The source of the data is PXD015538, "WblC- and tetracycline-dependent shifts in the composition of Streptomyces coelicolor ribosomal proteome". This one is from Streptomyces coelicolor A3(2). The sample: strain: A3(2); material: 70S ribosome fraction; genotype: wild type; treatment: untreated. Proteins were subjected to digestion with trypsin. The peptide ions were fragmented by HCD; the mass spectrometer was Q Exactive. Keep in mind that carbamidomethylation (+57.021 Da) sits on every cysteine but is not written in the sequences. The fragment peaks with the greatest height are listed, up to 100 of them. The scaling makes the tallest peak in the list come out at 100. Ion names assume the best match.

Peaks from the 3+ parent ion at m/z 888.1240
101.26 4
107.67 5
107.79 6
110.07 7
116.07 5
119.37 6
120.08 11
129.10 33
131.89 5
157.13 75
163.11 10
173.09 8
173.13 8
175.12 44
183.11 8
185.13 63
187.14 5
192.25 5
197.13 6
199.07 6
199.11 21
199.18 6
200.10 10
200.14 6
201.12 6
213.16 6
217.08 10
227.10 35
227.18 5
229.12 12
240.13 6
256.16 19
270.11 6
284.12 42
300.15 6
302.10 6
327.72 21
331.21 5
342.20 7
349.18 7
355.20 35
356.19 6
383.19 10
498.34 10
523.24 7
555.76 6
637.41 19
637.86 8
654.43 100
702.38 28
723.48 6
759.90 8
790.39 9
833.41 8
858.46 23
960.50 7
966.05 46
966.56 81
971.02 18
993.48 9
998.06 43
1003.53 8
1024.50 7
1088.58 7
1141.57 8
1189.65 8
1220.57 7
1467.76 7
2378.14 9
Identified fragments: {"175.12": "y1 +R", "654.43": "y5", "327.72": "y5^2", "637.86": "y11^2", "702.38": "y12^2 +E", "759.90": "y13^2 +D", "833.41": "y14^2 +M[+15.9949]", "185.13": "b2 +AL", "256.16": "b3 +A", "637.41": "y5-NH3", "157.13": "a2", "300.15": "int. ADL", "302.10": "int. DAD", "342.20": "int. DLL", "120.08": "imm(F)"}
Putative IDs:
1) ALATDADLLLM[+15.9949]DESFSALDPLIRR, 0.90
Molecular formula: C116H192N30O39S
Calculated mass: 2661.3684 Da
Error: -6.8 ppm
Bond coverage: 8 of 23
Source protein: Glycine betaine transport ATP-binding protein (opuAA, Q9RJ80)
Location: 178-201